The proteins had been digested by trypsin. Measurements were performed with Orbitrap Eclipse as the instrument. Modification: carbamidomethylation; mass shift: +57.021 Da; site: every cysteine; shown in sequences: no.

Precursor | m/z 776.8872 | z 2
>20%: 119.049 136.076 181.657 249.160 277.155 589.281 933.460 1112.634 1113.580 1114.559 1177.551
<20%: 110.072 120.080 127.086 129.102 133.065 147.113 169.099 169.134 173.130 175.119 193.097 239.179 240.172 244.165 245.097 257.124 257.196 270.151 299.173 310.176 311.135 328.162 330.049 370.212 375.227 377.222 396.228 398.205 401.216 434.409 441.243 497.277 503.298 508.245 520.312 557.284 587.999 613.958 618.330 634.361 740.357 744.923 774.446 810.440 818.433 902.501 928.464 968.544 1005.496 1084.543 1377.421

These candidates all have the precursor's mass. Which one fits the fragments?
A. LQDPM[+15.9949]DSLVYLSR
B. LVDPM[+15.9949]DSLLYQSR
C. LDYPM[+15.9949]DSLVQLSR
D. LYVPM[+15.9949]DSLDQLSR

D fits best.

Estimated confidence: firm
Ion assignments:
175.119 → y1
503.298 → y4
618.330 → y5
818.433 → y7
933.460 → y8
1177.551 → y10
589.281 → y10(2+)
277.155 → b2
401.216 → y7-17(2+)
557.284 → y10-64(2+)
249.160 → a2
136.076 → Y immonium
Looks chimeric with: AALNAPIQGSAADIIK [z=2] - y1 147.113, b4 370.212, b5 441.243, y9 902.501, y11 1112.634